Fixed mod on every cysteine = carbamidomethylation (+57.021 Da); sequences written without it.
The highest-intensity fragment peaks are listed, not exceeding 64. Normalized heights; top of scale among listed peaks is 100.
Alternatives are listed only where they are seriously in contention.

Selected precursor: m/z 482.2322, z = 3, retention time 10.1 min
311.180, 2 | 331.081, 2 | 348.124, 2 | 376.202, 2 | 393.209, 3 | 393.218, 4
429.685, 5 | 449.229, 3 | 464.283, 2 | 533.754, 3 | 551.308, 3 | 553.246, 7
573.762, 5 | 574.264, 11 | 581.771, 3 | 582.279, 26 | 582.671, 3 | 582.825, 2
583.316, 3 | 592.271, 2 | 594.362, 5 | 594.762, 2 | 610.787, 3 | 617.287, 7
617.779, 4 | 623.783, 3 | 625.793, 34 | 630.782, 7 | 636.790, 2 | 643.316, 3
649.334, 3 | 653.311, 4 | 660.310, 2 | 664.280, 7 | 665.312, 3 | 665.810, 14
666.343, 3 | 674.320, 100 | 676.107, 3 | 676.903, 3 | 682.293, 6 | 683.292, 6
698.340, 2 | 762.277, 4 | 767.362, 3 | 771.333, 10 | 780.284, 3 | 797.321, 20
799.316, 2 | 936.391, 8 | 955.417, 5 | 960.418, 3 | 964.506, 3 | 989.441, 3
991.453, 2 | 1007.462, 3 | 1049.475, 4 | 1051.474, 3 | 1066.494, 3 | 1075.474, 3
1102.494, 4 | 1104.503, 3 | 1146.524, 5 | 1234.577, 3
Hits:
#1 PPSPIRDECFAR (confidence 0.99)
Molecular formula: C62H97N19O19S
Precursor mass error: -12.5 ppm
Share of listed intensity explained: 65%
Termini: one end was not made by the enzyme
Residues whose order the peaks leave open: I5-R6, F10-R12
Fragment matches: 376.20 y3-NH3 | 393.22 y3 | 533.75 y8 2+ | 553.25 y4 | 573.76 y9-NH3 2+ | 582.28 y9 2+ | 617.29 y10-NH3 2+ | 625.79 y10 2+ | 664.28 y5-H2O | 665.31 y11-H2O 2+ | 665.81 y11-NH3 2+ | 674.32 y11 2+ | 682.29 y5 | 771.33 PIRDEC internal | 780.28 y6-NH3 | 797.32 y6 | 936.39 y7-NH3 | 1049.48 y8-NH3 | 1066.49 y8 | 1146.52 y9-NH3

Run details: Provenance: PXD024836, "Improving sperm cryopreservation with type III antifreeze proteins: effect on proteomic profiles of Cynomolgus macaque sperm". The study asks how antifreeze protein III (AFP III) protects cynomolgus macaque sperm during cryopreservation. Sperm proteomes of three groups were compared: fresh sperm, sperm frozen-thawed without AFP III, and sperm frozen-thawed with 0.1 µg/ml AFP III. Conditions of this sample: organism: Macaca fascicularis; material: sperm. Enzymatic digestion was performed using trypsin. MS used: timsTOF Pro.